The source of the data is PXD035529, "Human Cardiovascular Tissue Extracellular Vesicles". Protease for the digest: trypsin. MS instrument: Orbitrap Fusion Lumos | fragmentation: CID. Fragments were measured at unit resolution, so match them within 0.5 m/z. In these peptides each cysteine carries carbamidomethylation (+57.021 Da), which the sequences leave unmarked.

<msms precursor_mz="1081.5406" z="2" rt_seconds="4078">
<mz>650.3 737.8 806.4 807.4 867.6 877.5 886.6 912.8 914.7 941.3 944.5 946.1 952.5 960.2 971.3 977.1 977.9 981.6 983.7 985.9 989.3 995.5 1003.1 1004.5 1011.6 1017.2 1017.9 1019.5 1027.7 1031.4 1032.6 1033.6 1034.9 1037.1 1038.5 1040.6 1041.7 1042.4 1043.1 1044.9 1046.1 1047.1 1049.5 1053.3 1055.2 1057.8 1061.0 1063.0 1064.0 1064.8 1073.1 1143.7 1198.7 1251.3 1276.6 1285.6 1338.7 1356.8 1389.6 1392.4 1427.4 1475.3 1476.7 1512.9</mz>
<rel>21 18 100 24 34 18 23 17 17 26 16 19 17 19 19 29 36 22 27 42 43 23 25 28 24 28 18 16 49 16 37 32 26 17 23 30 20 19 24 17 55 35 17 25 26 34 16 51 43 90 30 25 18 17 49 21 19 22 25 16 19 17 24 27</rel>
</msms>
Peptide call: VIESTQDLGNDLAGVM(diox)ALQR
Assignment confidence: 40%
Neutral mass: 2161.067 Da
Matched peaks:
m/z 806.4: y_7
m/z 1276.6: y_12
m/z 867.6: y_16++
m/z 1057.8: b_10
m/z 1512.9: b_15
m/z 1389.6: y_13
m/z 807.4: y_7 M+1
m/z 886.6: b_8
m/z 1356.8: b_13
m/z 1285.6: b_12
m/z 650.3: y_5
m/z 1338.7: b_13-H2O
m/z 877.5: y_8